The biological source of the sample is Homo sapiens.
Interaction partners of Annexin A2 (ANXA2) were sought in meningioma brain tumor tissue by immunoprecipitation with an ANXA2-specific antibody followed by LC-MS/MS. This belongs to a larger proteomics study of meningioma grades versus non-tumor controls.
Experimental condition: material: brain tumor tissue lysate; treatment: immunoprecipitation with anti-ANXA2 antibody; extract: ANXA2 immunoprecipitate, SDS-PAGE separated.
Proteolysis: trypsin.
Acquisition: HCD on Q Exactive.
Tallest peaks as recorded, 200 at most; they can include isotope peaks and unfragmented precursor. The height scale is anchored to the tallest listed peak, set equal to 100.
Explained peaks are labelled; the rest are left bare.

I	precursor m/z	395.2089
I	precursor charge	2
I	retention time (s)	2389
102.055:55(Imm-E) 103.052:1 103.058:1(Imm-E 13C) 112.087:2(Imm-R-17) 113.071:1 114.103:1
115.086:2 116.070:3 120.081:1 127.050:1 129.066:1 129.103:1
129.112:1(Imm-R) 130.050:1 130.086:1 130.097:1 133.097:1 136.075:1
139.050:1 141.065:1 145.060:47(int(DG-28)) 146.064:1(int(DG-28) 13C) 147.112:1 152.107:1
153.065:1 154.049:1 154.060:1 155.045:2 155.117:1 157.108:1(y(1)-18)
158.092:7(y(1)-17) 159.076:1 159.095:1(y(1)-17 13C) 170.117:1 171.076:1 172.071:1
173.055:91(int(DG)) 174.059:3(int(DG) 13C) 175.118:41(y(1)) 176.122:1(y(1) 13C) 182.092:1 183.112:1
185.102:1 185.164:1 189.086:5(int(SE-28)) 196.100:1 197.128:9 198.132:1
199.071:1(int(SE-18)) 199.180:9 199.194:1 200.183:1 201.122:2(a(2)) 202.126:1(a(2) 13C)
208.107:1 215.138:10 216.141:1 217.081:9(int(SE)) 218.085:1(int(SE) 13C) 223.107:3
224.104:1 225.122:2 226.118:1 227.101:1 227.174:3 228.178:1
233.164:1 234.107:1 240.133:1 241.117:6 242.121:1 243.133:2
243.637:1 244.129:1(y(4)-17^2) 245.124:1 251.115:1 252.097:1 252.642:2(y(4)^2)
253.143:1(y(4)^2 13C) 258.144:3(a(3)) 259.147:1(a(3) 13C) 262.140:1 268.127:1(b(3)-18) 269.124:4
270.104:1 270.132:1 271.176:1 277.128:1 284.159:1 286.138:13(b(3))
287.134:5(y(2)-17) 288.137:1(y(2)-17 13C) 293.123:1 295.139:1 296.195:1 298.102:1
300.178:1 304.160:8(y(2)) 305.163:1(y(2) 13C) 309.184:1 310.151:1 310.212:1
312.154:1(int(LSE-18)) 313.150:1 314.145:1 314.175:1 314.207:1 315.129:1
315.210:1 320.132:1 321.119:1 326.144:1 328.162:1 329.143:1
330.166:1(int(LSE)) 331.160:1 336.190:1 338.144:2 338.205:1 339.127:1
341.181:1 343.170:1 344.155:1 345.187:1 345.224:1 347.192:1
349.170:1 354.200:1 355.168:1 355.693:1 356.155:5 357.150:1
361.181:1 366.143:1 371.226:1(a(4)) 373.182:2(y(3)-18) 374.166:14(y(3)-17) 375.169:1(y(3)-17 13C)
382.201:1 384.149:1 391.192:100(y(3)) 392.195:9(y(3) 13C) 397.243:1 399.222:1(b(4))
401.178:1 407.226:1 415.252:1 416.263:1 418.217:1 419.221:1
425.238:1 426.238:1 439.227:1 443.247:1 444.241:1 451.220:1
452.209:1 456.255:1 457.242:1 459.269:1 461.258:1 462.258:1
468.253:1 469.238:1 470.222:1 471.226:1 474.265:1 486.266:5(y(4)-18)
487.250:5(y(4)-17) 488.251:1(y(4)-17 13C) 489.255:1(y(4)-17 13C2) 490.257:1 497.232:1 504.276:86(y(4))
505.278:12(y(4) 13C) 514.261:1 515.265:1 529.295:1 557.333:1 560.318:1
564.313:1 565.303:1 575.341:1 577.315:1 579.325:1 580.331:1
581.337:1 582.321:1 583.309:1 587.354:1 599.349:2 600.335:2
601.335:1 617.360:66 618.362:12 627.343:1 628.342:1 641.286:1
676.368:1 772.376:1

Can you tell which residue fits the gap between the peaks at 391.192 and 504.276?
Measured gap 113.084 versus residue mass 113.084: a match to leucine or isoleucine (L/I).

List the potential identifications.
LDGLSER [probable]

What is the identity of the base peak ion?
The ion y(3) gives the peak at m/z 391.192; it corresponds to the last 3 residues (SER), charge 1+.

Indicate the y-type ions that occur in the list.
y1, y2, y3 and y4.

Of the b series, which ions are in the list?
b3 and b4.

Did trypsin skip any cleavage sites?
The peptide contains none.